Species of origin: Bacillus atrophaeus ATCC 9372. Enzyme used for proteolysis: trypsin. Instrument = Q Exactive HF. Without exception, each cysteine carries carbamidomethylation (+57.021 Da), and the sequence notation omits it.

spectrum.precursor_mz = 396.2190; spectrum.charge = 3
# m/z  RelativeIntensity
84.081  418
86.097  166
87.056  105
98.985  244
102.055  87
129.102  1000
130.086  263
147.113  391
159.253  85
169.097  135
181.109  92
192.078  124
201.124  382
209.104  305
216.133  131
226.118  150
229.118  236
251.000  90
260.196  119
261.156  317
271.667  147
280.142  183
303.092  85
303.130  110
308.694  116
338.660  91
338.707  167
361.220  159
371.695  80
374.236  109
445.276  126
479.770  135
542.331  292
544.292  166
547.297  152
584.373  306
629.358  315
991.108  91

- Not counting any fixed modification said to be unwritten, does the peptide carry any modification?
  No modifications to list.

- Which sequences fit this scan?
  VENSKSPALNK
ID confidence: firm, 99%

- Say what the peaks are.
    84.081 Imm-K-NH3
  86.097 Imm-L/I
  87.056 Imm-N
  102.055 Imm-E
  129.102 y1-H2O
  130.086 y1-NH3
  147.113 y1
  169.097 PA internal
  201.124 a2
  216.133 SK internal
  229.118 b2
  261.156 y2
  271.667 y5 2+
  371.695 b7 2+
  374.236 y3
  445.276 y4
  479.770 y9 2+
  542.331 y5
  544.292 y10 2+
  629.358 y6